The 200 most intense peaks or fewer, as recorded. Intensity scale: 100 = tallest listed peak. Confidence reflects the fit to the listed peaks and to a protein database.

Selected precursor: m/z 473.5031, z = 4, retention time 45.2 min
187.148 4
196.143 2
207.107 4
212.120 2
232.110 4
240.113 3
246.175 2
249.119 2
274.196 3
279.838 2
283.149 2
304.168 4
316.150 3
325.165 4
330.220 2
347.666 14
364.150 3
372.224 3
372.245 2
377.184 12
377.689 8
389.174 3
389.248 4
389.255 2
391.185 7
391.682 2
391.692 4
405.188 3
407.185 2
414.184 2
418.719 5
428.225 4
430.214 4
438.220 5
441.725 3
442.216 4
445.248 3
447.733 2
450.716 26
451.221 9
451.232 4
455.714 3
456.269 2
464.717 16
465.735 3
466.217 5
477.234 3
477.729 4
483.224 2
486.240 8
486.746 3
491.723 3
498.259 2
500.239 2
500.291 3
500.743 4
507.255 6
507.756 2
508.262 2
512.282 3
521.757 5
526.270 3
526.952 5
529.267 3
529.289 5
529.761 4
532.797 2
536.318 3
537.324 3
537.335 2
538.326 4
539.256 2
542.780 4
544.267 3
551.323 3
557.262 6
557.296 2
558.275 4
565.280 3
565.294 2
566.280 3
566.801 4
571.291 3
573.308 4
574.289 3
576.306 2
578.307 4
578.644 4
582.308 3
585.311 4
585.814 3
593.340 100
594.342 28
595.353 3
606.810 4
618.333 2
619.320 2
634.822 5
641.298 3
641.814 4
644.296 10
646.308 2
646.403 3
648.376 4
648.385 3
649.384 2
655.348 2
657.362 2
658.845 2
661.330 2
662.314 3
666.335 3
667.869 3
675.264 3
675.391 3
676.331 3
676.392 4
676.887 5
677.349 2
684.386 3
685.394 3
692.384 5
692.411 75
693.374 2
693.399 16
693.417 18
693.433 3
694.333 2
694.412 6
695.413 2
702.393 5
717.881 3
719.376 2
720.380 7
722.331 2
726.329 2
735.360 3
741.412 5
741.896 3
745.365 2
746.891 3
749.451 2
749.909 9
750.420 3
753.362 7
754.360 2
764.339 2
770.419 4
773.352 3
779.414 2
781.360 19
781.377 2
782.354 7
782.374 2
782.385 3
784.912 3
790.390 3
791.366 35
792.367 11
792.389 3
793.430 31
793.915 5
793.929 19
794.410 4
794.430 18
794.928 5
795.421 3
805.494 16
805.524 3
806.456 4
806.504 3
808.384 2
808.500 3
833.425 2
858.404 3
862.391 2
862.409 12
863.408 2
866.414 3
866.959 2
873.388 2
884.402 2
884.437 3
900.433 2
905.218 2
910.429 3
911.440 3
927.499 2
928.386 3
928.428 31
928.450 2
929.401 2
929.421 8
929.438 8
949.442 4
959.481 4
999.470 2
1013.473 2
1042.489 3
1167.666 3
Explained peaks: 389.248 (y_3 +TLR) | 536.318 (y_4 +F) | 593.340 (y_5 +G) | 692.411 (y_6 +V) | 805.494 (y_7 +L) | 529.289 (y_9++ +DH) | 685.394 (y_12++ +VRG) | 749.909 (y_13++ +E) | 793.430 (y_14++ +S) | 866.959 (y_15++ +F) | 578.307 (y_15+++) | 949.442 (b_9) | 372.224 (y_3-NH3) | 576.306 (y_5-NH3) | 675.391 (y_6-NH3) | 676.392 (y_12-H2O++) | 676.887 (y_12-NH3++) | 784.912 (y_14-NH3++) | 466.217 (b_9-H2O++) | 304.168 (int(VGF)) | 316.150 (int(SEV)) | 364.150 (int(FSE)) | 428.225 (int(VRGD)) | 578.644 (y_15+++ isotope) | 594.342 (y_5 isotope) | 693.417 (y_6 isotope) | 793.929 (y_14++ isotope) | 794.430 (y_14++ 2nd isotope) | 794.928 (y_14++ 3rd isotope) | 806.504 (y_7 isotope)
Leading candidate: SAFSEVRGDHLVGFTLR
Certainty: 0.99
Formula: C84H131N25O25
Calculated mass: 1889.9748 Da
Mass error: +4.5 ppm
Intensity explained: 35%
Bond coverage: 11 of 16
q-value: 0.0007
Protein's organism: Candidatus Lokiarchaeum
Residues whose order the peaks leave open: S1-A2, V6-G8, T15-R17

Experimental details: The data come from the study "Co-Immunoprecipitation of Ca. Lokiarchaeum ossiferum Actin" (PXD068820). The sample was sourced from Candidatus Lokiarchaeum ossiferum. Sample details: material: formaldehyde-crosslinked cell lysate; treatment: anti-Lokiactin antibody pull-down; extract: immunoprecipitation, on-bead digest. Protease for the digest: trypsin. Acquisition was done on timsTOF HT.